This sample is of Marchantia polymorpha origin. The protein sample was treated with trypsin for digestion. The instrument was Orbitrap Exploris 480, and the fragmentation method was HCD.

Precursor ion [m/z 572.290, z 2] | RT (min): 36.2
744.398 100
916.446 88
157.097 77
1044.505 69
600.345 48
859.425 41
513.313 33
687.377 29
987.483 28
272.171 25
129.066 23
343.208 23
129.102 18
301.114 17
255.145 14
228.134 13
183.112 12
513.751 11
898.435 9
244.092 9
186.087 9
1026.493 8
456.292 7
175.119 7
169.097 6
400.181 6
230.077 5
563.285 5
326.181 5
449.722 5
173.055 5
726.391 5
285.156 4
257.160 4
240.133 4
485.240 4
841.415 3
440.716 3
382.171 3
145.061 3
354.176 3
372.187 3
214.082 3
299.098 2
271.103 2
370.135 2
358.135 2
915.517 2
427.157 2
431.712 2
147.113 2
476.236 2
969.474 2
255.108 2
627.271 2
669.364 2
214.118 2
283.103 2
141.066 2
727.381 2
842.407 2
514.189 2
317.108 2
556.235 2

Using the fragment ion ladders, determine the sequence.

The neutral mass of the precursor (m/z 572.290, 2+) is 1142.565 Da.

y ladder (C-terminus first), start = water + proton (19.018):
y1 175.119: +156.101 = R
y2 272.171: +97.052 = P
y3 343.208: +71.037 = A
y4 456.292: +113.084 = L/I
y5 513.313: +57.021 = G
y6 600.345: +87.032 = S
y7 687.377: +87.032 = S
y8 744.398: +57.021 = G
y9 859.425: +115.027 = D
y10 916.446: +57.021 = G
y11 987.483: +71.037 = A
y12 1044.505: +57.022 = G
From the final y ion to the whole peptide (MH+): 99.07 = V

b series, read from the N-terminus, starting from a proton (1.007):
b? 157.097: +156.090 = maybe R, or G + V; order not shown
b? 228.134: +71.037 = A
b? 285.156: +57.022 = G
b? 400.181: +115.025 = D

The peptide assignment is VGAGDGSSGLAPR, for which the calculated mass is 1142.568 Da. The masses do not tell L from I, so that choice is not read from the ladders.

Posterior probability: 99%
Assigned peaks: int. GA at 129.066 | a2 at 129.102 | int. GS at 145.061 | b2 at 157.097 | int. AP at 169.097 | int. GD at 173.055 | y1 at 175.119 | int. GAG at 186.087 | b3 at 228.134 | int. GDG at 230.077 | int. AGD at 244.092 | y2-NH3 at 255.145 | a4 at 257.160 | y2 at 272.171 | b4 at 285.156 | int. GAGD at 301.114 | int. GDGS at 317.108 | y3-NH3 at 326.181 | y3 at 343.208 | a5 at 372.187 | b5-H2O at 382.171 | b5 at 400.181 | y10-H2O 2+ at 449.722 | y4 at 456.292 | y11-H2O 2+ at 485.240 | y5 at 513.313 | y12-H2O 2+ at 513.751 | p-H2O 2+ at 563.285 | y6 at 600.345 | y7-H2O at 669.364 | y7 at 687.377 | y8-H2O at 726.391 | y8 at 744.398 | y9-H2O at 841.415 | y9 at 859.425 | y10-H2O at 898.435 | y10 at 916.446 | y11 at 987.483 | y12-H2O at 1026.493 | y12 at 1044.505